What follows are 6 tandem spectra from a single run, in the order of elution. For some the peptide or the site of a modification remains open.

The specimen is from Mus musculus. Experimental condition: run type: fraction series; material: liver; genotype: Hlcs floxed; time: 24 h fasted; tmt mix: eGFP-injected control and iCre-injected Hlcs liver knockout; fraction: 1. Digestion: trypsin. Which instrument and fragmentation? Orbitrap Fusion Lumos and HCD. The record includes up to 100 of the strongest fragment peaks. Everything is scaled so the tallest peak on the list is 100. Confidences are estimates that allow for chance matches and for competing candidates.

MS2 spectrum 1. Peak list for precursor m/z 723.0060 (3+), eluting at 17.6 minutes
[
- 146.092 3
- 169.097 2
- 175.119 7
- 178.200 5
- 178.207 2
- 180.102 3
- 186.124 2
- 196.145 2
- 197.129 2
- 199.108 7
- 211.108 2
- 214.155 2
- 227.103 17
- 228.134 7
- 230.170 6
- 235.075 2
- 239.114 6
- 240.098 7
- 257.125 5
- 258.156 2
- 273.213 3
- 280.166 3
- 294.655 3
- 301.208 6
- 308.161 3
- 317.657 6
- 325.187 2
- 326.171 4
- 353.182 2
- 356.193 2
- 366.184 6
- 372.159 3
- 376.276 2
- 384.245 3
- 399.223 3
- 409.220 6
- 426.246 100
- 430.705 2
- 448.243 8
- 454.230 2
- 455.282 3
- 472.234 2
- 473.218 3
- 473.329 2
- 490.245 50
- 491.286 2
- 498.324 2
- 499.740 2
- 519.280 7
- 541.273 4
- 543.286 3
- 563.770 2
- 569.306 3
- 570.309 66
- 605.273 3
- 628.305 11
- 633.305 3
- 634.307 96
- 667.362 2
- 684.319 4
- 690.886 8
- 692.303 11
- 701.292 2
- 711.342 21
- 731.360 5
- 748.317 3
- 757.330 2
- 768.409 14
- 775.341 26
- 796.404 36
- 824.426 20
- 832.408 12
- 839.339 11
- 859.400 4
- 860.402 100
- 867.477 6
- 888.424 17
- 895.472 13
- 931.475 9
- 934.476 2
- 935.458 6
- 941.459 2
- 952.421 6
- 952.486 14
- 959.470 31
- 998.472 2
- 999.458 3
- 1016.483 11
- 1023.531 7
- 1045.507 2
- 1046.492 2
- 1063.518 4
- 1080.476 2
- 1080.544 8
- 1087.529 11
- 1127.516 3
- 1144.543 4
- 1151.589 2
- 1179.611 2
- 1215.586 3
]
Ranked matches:
1. (tmt)-AM(ox)ADPEVQQIM(diox)SDPAMR (0.55)
2. (tmt)-AM(ox)ADPEVQQIMSDPAM(diox)R (0.35)
Protein's organism: Mus musculus | Precursor neutral mass: 2165.996 Da
Interpreted peaks (first sequence): b6 at 860.40, b4 at 634.31, b4-64 at 570.31, b6-64 at 796.40, b7 at 959.47, b7-64 at 895.47, a6 at 832.41, y7 at 839.34, b8 at 1087.53, a7 at 931.48, b2 at 448.24, b8-64 at 1023.53, y1 at 175.12, b3 at 519.28, b1 at 301.21, y8 at 952.42, tag ion at 230.17, b5 at 731.36, int. PEV at 326.17, b9 at 1215.59, int. PEV-18 at 308.16, b3-64 at 455.28, a1 at 273.21, b2-64 at 384.25, b9-64 at 1151.59, int. VQQ at 356.19, b7-18 at 941.46, b5-64 at 667.36, y9 at 1080.48, a3 at 491.29, int. PEVQ at 454.23

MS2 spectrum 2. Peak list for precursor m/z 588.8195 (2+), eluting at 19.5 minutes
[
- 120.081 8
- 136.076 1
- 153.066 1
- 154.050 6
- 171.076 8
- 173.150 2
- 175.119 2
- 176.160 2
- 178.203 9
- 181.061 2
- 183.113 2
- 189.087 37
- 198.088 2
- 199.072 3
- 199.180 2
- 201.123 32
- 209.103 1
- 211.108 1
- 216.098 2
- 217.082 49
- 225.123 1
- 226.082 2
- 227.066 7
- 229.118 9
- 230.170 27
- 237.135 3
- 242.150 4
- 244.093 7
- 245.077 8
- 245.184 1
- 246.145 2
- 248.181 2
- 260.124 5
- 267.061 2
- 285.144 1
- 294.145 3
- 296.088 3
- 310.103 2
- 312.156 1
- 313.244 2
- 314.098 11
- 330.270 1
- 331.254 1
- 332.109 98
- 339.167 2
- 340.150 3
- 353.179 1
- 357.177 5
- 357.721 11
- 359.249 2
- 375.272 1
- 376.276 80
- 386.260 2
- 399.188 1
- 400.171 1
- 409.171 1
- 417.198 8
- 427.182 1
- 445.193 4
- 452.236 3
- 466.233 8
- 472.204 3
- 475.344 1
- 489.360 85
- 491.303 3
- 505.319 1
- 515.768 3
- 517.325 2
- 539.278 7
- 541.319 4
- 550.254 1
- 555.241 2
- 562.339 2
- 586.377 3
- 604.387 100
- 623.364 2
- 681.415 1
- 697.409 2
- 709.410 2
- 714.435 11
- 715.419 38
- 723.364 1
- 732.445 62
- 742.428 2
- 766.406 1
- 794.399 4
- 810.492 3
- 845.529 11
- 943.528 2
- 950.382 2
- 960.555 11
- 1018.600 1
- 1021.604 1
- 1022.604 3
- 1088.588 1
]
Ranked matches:
1. SEDLQDLK(tmt) (0.99)
Theoretical neutral mass: 1175.6237 Da | Precursor error: +0.7 ppm | Cleavages seen: 6 of 7 | Protein's organism: Mus musculus | Precursor neutral mass: 1175.624 Da
Interpreted peaks: y3 at 604.39, b3 at 332.11, y2 at 489.36, y1 at 376.28, y4 at 732.45, b2 at 217.08, y4-17 at 715.42, a2 at 189.09, int. DL-28 at 201.12, tag ion at 230.17, y6 at 960.56, y4-18^2 at 357.72, y4-18 at 714.44, y5 at 845.53, b3-18 at 314.10, int. DL at 229.12, a4 at 417.20, int. ED at 245.08, int. QD at 244.09, int. ED-18 at 227.07, int. DLQ at 357.18, int. LQ at 242.15, b4 at 445.19, b2-18 at 199.07, y3-18 at 586.38, int. DLQD at 472.20, y1-17 at 359.25, int. QD-28 at 216.10, y6-17 at 943.53, b5-18 at 555.24, b4-18 at 427.18

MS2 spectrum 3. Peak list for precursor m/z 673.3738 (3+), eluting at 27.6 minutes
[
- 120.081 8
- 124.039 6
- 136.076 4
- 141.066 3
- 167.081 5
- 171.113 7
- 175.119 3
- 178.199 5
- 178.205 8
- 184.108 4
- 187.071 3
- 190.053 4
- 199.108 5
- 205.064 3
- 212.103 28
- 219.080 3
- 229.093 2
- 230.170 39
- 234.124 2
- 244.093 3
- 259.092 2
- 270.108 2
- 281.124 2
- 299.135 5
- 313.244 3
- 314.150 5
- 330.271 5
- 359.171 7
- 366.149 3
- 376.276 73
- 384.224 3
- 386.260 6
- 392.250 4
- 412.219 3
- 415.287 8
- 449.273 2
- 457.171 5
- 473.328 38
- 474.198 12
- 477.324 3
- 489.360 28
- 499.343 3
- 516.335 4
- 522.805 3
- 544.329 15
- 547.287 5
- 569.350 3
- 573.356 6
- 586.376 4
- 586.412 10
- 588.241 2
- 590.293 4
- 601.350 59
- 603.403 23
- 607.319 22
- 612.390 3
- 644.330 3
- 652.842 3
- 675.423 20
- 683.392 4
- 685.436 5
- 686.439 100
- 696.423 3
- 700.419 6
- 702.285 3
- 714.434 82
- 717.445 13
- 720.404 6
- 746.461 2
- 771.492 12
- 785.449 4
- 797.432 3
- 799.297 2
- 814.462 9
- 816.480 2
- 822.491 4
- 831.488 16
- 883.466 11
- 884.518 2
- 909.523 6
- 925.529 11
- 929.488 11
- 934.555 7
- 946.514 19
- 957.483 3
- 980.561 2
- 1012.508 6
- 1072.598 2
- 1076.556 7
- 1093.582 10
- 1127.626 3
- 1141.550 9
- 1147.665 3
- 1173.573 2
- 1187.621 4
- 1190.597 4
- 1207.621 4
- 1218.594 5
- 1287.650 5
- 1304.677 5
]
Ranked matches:
1. K(tmt)GEGLPNFDNNNIK(tmt) (0.50)
2. (tmt)-KGEGLPNFDNNNIK(tmt) (0.50)
Protein's organism: Mus musculus | Precursor neutral mass: 2017.100 Da
Interpreted peaks (first sequence): a5 at 686.44, b5 at 714.43, y1 at 376.28, b4 at 601.35, tag ion at 230.17, int. PN at 212.10, y2 at 489.36, y3 at 603.40, y6 at 946.51, y5 at 831.49, b3 at 544.33, y4 at 717.45, int. PNFD at 474.20, y6-17 at 929.49, b7 at 925.53, y7 at 1093.58, y5-17 at 814.46, b2 at 415.29, immonium F at 120.08, int. PNF at 359.17, int. GL at 171.11, y7-17 at 1076.56, a4 at 573.36, y4-17 at 700.42, y9 at 1304.68, a1 at 330.27, y9-17 at 1287.65, a3 at 516.34, int. PN-28 at 184.11, y8-17 at 1190.60, y8 at 1207.62, y3-17 at 586.38, b9 at 1187.62, b5-18 at 696.42, y9^2 at 652.84, int. GEG at 244.09, y9-17^2 at 644.33, int. GE at 187.07, int. PNFDNN at 702.29, b8 at 1072.60, int. NN at 229.09, int. PNFDN at 588.24

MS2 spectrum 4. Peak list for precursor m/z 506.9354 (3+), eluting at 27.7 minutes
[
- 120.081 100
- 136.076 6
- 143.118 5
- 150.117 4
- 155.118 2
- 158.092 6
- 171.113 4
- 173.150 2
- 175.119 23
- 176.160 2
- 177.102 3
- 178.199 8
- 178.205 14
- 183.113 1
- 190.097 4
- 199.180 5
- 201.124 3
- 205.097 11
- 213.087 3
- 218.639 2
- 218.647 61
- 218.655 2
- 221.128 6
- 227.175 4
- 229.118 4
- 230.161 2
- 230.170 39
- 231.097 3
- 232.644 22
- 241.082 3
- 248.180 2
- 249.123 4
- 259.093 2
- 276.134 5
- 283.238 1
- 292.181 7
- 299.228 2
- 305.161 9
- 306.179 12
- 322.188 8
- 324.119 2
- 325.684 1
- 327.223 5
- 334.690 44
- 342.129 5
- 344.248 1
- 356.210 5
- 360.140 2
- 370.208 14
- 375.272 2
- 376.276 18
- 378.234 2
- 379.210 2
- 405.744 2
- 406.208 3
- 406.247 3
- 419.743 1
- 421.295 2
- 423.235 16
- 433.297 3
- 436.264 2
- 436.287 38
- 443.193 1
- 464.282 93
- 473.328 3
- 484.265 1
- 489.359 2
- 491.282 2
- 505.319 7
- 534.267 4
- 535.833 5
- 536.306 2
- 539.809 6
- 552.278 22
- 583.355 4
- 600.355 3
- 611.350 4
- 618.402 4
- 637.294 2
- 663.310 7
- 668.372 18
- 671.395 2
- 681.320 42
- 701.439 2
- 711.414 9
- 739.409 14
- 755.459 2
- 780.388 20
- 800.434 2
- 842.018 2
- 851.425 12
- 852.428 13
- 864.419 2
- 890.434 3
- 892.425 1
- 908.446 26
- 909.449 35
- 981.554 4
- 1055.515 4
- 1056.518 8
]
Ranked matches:
1. (tmt)-PHFGAVEETFR (0.99)
Theoretical neutral mass: 1517.7830 Da | Precursor error: +0.9 ppm | Cleavages seen: 10 of 10 | Protein's organism: Mus musculus | Precursor neutral mass: 1517.784 Da
Interpreted peaks: immonium F at 120.08, b2 at 464.28, b4^2 at 334.69, y5 at 681.32, tag ion at 230.17, a2 at 436.29, y8 at 908.45, y1 at 175.12, y4 at 552.28, b2^2 at 232.64, y6 at 780.39, b4 at 668.37, y3 at 423.24, b5^2 at 370.21, b5 at 739.41, b3^2 at 306.18, y7 at 851.43, int. FG at 205.10, a5 at 711.41, y2-17 at 305.16, y2 at 322.19, y5-18 at 663.31, int. TF-28 at 221.13, y1-17 at 158.09, b1 at 327.22, int. AV-28 at 143.12, int. FGA at 276.13, int. EET-18 at 342.13, int. TF at 249.12, b3 at 611.35, int. AV at 171.11, int. VE at 229.12, a3 at 583.36, y9 at 1055.52, y4-18 at 534.27, y3-17 at 406.21, int. EE-18 at 241.08, int. VE-28 at 201.12, int. ET at 231.10, int. FG-28 at 177.10, int. ET-18 at 213.09, y8-18 at 890.43, a1 at 299.23, int. EET at 360.14, int. EE at 259.09, b4-18^2 at 325.68, b7^2 at 484.27, b6^2 at 419.74

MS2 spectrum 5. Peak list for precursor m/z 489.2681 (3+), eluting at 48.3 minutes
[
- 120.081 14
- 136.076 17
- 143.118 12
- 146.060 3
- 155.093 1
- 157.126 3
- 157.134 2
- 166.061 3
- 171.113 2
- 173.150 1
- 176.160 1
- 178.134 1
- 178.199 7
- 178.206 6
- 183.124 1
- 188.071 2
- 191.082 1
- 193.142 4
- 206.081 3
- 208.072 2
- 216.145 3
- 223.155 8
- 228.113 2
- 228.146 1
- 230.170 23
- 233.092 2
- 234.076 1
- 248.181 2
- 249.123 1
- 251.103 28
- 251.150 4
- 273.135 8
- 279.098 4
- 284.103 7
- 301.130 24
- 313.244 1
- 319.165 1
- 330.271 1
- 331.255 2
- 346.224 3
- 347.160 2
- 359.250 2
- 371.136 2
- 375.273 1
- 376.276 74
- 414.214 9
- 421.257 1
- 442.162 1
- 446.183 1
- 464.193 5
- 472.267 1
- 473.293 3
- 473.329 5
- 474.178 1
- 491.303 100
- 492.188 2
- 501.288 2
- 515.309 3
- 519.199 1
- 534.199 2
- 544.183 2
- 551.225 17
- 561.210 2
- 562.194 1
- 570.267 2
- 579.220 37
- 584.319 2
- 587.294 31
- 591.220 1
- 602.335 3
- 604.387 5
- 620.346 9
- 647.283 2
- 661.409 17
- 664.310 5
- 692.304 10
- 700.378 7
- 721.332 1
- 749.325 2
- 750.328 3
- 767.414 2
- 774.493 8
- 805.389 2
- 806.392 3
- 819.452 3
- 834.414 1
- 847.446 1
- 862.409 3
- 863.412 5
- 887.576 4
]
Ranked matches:
1. DYYHILGIDK(tmt) (0.99)
Theoretical neutral mass: 1464.7816 Da | Precursor error: +0.6 ppm | Cleavages seen: 8 of 9 | Protein's organism: Mus musculus | Precursor neutral mass: 1464.782 Da
Interpreted peaks: y2 at 491.30, y1 at 376.28, b4 at 579.22, a2 at 251.10, int. YH at 301.13, tag ion at 230.17, y4 at 661.41, a4 at 551.23, immonium Y at 136.08, int. LG-28 at 143.12, b5 at 692.30, int. YHI at 414.21, int. YH-28 at 273.14, int. HI-28 at 223.16, y5 at 774.49, a5 at 664.31, int. YYH at 464.19, y3 at 604.39, int. HI at 251.15, b2 at 279.10, y6 at 887.58, y2-18 at 473.29, b7 at 862.41, int. LG at 171.11, b4-18 at 561.21, b6 at 805.39, y1-17 at 359.25, int. HILG at 421.26, b3 at 442.16, a7 at 834.41

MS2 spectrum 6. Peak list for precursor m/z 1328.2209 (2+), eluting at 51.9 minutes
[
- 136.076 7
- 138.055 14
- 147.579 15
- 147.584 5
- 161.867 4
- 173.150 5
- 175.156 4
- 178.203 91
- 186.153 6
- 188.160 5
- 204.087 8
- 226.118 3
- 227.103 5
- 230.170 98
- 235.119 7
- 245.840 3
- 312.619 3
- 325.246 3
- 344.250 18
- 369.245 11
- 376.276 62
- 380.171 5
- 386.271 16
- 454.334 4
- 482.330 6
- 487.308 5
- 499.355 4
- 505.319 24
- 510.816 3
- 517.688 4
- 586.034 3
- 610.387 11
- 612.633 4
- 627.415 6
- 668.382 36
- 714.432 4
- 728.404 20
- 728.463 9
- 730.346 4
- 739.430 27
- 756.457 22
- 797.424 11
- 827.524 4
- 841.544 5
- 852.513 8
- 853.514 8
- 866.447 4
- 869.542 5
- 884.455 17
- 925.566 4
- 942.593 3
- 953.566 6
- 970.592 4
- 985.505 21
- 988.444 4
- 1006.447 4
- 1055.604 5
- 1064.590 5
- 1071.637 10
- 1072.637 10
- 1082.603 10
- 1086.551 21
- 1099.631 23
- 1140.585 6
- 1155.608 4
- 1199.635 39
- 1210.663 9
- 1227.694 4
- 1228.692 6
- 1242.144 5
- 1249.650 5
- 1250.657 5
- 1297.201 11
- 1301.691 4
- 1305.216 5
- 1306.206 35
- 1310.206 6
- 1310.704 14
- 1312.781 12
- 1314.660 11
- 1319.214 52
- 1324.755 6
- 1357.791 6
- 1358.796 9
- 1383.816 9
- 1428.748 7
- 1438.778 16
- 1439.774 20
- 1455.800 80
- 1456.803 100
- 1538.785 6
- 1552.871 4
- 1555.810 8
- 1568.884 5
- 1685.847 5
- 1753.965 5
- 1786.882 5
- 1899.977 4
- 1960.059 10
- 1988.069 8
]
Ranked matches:
1. (tmt)-RIQEITEQLDITTSEYEK(tmt) selected as M+1 (0.99)
Theoretical neutral mass: 2653.4216 Da | Cleavages seen: 17 of 17 | Protein's organism: Mus musculus | Precursor neutral mass: 2654.427 Da (M+1 peak)
Interpreted peaks: b10 13C at 1456.80, tag ion at 230.17, b10 at 1455.80, y1 at 376.28, precursor-17^2 at 1319.21, y8 at 1199.64, y3 at 668.38, b4-17 at 739.43, y2 at 505.32, b7 at 1099.63, b4 at 756.46, y7 at 1086.55, y6 at 985.51, b10-17 13C at 1439.77, b10^2 at 728.40, y5 at 884.46, b1 at 386.27, b10-17 at 1438.78, y4 at 797.42, b3-17 at 610.39, y9 at 1314.66, b7-17 at 1082.60, a7 13C at 1072.64, a7 at 1071.64, b8-17 at 1210.66, a4 at 728.46, b5-17 13C at 853.51, b5-17 at 852.51, y11 at 1555.81, immonium Y at 136.08, b8 13C at 1228.69, y11-17 at 1538.79, b6-17 at 953.57, b2-17 at 482.33, b3 at 627.42, b11 at 1568.88, b13-17 at 1753.97, b5 at 869.54, a5 at 841.54, y2-18 at 487.31, b8 at 1227.69, y5-18 at 866.45, b2 at 499.36, b6 at 970.59, a6 at 942.59